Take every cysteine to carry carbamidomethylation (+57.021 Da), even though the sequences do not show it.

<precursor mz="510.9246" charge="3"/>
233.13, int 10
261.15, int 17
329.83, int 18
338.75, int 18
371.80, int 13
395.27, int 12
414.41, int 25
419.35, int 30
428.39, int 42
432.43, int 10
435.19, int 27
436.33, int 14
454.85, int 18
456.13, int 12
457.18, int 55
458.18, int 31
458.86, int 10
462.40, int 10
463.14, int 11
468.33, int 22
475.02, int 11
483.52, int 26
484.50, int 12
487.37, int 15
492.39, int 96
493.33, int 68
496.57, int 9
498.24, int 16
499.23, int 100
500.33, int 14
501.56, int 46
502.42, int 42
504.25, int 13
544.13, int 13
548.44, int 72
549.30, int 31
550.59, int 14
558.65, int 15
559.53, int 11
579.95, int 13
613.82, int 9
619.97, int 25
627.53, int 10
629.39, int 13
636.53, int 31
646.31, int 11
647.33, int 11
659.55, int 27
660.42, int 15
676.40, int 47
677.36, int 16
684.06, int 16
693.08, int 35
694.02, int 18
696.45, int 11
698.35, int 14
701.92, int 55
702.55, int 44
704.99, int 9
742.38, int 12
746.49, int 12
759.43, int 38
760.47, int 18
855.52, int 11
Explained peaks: 435.19 -> y3 +CQK, 548.44 -> y4 +L, 676.40 -> y5 +Q, 395.27 -> y6++ +L, 579.95 -> y9++ +HMT, 636.53 -> y10++ +L, 701.92 -> y11++ +M, 742.38 -> b7, 371.80 -> b7++, 855.52 -> b8 +L, 428.39 -> b8++, 492.39 -> b9++ +Q, 693.08 -> b12++ +LCQ, 549.30 -> y4 M+1, 677.36 -> y5 M+1
Assignment: GAMLHMTLQLCQK - 99%
Modifications: only the fixed ones
Formula: C64H111N19O18S3
Calculated monoisotopic mass: 1529.7517 Da
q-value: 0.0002
From protein: Dynamin-related GTPase (CHLRE_05g245950v5, A0A2K3DS62)
Protein's organism: Chlamydomonas reinhardtii
Observed mass: 1529.752 Da
Residues whose order the peaks leave open: G1-A2, H5-T7, C11-Q12

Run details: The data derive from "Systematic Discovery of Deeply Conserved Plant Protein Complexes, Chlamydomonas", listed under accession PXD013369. Species: Chlamydomonas reinhardtii. Experimental condition: run type: fraction series; strain: UTEX 2337 (cell wall-less); material: whole cells; extract: nuclear extract (CelLytic PN kit); method: size exclusion fractionation (BioSep-SEC-s4000), Orbitrap Fusion; fraction: 27. Digested with trypsin. Fragment tolerance: 0.5 m/z.